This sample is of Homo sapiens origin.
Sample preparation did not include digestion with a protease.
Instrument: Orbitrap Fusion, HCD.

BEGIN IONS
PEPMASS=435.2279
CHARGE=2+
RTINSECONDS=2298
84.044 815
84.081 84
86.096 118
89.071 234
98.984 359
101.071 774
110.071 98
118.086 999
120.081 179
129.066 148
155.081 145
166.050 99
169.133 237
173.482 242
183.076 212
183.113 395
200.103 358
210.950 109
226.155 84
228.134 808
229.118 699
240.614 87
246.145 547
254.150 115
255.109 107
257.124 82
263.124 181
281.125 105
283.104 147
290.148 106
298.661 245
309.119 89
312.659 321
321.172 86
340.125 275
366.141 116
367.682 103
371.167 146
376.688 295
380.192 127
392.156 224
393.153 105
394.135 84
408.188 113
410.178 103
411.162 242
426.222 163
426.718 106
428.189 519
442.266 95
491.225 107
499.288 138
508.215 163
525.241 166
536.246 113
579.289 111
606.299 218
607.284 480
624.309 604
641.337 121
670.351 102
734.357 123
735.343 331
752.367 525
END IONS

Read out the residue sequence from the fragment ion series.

From precursor m/z 435.2279 and charge 2+, the neutral mass comes to 868.441 Da.

y ladder, read from the C-terminal end, beginning with water plus a proton (19.018):
y1 118.086: +99.068 = V
y2 246.145: +128.059 = Q
y4 442.266: +196.121 = a gap that may be P + V (this step gives no order)
y5 499.288: +57.022 = G
y7 670.351: +171.063 = a gap that may be G + N (this step gives no order)
Gap between the last y ion and the whole peptide (MH+): 199.10 = a gap that may be A + Q (this step gives no order)

Start at 1.007 (a proton) and follow the b series from the N-terminus:
b2 200.103: +199.096 = a gap that may be A + Q (this step gives no order)
b3 257.124: +57.021 = G
b4 371.167: +114.043 = N
b5 428.189: +57.022 = G
b6 525.241: +97.052 = P
b7 624.309: +99.068 = V
b8 752.367: +128.058 = Q
Final b -> MH+ less water: 99.07 = V

The steps fix {199.096}GNGPVQV, where a mass stands for residues that they leave open.

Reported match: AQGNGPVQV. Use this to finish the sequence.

199.096 Da is AQ, whose residues add up to 199.096.
The peptide's calculated mass is 868.440 Da.

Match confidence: very likely, 95%
Interpreted peaks: 118.09 y1; 246.15 y2; 442.27 y4; 499.29 y5; 670.35 y7; 200.10 b2; 257.12 b3; 371.17 b4; 428.19 b5; 525.24 b6; 624.31 b7; 752.37 b8; 228.13 y2-H2O; 229.12 y2-NH3; 183.08 b2-NH3; 410.18 b5-H2O; 411.16 b5-NH3; 508.22 b6-NH3; 606.30 b7-H2O; 607.28 b7-NH3; 734.36 b8-H2O; 735.34 b8-NH3; 426.22 p-H2O(2+); 426.72 p-NH3(2+); 155.08 internal-GP; 254.15 internal-GPV; 84.04 imm. Q-NH3; 101.07 imm. Q